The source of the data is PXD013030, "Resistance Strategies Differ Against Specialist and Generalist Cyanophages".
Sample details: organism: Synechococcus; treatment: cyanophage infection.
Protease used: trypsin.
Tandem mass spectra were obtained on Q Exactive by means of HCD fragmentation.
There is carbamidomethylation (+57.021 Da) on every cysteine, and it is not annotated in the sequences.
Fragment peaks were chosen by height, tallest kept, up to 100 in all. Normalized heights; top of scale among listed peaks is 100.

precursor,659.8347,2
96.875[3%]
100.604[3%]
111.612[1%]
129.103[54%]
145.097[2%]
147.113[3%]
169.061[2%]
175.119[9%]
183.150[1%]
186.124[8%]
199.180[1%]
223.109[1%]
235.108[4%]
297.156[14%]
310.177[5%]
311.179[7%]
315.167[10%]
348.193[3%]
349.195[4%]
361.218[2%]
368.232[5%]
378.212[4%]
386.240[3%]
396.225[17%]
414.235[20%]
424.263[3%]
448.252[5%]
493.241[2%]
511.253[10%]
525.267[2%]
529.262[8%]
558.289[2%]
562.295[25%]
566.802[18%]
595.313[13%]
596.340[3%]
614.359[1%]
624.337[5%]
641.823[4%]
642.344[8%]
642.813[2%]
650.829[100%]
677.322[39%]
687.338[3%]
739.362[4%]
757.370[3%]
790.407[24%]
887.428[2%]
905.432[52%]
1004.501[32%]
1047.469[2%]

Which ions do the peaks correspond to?
175.119  y1
361.218  y3
448.252  y4
562.295  y5
677.322  y6
790.407  y7
905.432  y8
1004.501  y9
566.802  y10 2+
595.313  y11 2+
315.167  b3
414.235  b4
529.262  b5
642.344  b6
757.370  b7
887.428  y8-H2O
558.289  y10-NH3 2+
169.061  b2-H2O
297.156  b3-H2O
396.225  b4-H2O
511.253  b5-H2O
624.337  b6-H2O
739.362  b7-H2O
386.240  a4
650.829  prec-H2O 2+
186.124  internal GK

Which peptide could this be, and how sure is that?
EGKVDLN(+0.98)NSSVR (prob. 99%)

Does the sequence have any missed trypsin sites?
1 left uncut: after K3.

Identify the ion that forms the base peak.
Ion prec-H2O 2+ is the peak at m/z 650.829: the whole peptide after loss of water.